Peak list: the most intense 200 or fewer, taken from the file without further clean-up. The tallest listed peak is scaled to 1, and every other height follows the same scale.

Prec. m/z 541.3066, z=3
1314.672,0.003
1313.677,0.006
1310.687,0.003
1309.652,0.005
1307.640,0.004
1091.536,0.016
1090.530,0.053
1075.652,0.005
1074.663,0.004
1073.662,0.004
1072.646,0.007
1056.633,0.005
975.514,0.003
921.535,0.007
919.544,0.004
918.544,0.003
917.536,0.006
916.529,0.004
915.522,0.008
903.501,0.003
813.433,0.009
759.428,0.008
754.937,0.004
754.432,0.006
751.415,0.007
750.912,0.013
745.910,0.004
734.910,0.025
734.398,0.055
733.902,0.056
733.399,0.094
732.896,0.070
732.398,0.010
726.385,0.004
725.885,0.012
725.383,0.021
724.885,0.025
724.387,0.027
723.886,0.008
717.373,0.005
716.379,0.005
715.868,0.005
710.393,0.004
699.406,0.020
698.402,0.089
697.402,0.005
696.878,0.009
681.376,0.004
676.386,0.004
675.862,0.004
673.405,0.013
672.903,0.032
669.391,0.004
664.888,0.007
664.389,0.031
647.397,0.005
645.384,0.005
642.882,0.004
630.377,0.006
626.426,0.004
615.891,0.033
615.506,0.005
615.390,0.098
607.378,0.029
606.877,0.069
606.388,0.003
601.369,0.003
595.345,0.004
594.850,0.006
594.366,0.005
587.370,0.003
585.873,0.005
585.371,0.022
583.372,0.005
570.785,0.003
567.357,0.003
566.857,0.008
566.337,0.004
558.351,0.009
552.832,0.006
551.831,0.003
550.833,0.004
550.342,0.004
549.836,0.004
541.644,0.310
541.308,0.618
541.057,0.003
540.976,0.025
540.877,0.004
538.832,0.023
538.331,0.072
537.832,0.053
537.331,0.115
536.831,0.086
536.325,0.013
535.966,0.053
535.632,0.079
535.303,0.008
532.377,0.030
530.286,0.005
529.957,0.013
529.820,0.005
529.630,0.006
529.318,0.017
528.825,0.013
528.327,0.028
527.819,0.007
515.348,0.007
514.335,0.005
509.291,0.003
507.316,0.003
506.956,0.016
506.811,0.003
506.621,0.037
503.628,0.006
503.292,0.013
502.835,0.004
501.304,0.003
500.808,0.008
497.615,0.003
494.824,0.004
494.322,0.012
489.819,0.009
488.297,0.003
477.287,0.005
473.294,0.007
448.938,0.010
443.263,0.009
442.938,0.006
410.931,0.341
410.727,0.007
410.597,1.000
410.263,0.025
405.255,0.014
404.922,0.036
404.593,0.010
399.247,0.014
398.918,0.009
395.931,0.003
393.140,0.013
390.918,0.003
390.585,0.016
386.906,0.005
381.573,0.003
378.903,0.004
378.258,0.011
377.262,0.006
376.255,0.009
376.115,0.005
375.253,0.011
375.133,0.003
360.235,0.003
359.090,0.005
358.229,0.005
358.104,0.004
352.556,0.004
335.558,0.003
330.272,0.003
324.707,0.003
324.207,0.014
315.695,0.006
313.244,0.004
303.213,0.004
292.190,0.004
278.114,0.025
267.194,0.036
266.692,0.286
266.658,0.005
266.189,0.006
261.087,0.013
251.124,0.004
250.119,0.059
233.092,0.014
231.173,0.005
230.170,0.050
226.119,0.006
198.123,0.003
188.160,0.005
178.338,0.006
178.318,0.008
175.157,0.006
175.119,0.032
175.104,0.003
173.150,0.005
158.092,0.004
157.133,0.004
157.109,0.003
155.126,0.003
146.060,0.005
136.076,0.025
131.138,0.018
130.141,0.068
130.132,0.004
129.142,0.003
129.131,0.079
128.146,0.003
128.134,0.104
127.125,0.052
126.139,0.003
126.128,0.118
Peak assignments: 175.12 -> y1, 532.38 -> y2, 266.69 -> y2²⁺, 647.40 -> y3, 324.21 -> y3²⁺, 502.84 -> y4²⁺, 615.39 -> y6²⁺, 410.60 -> y6³⁺, 672.90 -> y7²⁺, 448.94 -> y7³⁺, 754.43 -> y8²⁺, 503.29 -> y8³⁺, 278.11 -> b2, 393.14 -> b3, 975.51 -> b6, 1090.53 -> b7, 157.11 -> y1-H2O, 158.09 -> y1-NH3, 515.35 -> y2-NH3, 630.38 -> y3-NH3, 315.70 -> y3-NH3²⁺, 494.32 -> y4-NH3²⁺, 558.35 -> y5-NH3²⁺, 606.39 -> y6-H2O²⁺, 606.88 -> y6-NH3²⁺, 664.39 -> y7-NH3²⁺, 261.09 -> b2-NH3, 375.13 -> b3-H2O, 376.12 -> b3-NH3, 250.12 -> a2, 535.30 -> precursor-H2O³⁺, 535.63 -> precursor-NH3³⁺, 541.31 -> precursor³⁺, 583.37 -> internal-PQK(tmt), 698.40 -> internal-DPQK(tmt), 136.08 -> Imm-Y, 230.17 -> whole tag, 126.13 -> reporter, 127.13 -> reporter, 128.13 -> reporter, 129.13 -> reporter, 129.14 -> reporter, 130.13 -> reporter, 130.14 -> reporter, 131.14 -> reporter, 231.17 -> whole tag M+1, 251.12 -> a2 M+1, 267.19 -> y2²⁺ M+1, 324.71 -> y3²⁺ M+1, 410.93 -> y6³⁺ M+1, 494.82 -> y4-NH3²⁺ M+1, 503.63 -> y8³⁺ M+1, 535.97 -> precursor-NH3³⁺ M+1, 541.64 -> precursor³⁺ M+1, 607.38 -> y6-NH3²⁺ M+1, 615.89 -> y6²⁺ M+1, 664.89 -> y7-NH3²⁺ M+1, 673.41 -> y7²⁺ M+1, 699.41 -> internal-DPQK(tmt) M+1, 754.94 -> y8²⁺ M+1, 1091.54 -> b7 M+1
Leading candidate: NYDPQK(tmt)DK(tmt)R
Certainty: 98%
Could also be: -
Chemical formula: C65[13C]8H118N18[15N]2O21; Mass error: -0.6 ppm; Taxon: Homo sapiens; Precursor neutral mass: 1620.898 Da

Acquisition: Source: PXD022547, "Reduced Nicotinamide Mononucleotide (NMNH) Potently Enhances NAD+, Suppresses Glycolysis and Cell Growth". Sample source (organism): Homo sapiens. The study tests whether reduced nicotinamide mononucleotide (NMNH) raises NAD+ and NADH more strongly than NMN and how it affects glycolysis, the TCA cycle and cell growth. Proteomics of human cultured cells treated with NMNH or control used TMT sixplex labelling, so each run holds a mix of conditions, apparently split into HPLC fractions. Experimental condition: material: cultured cells. Enzyme used for proteolysis: trypsin. For these measurements the instrument was Orbitrap Fusion Lumos and fragmentation was done by HCD.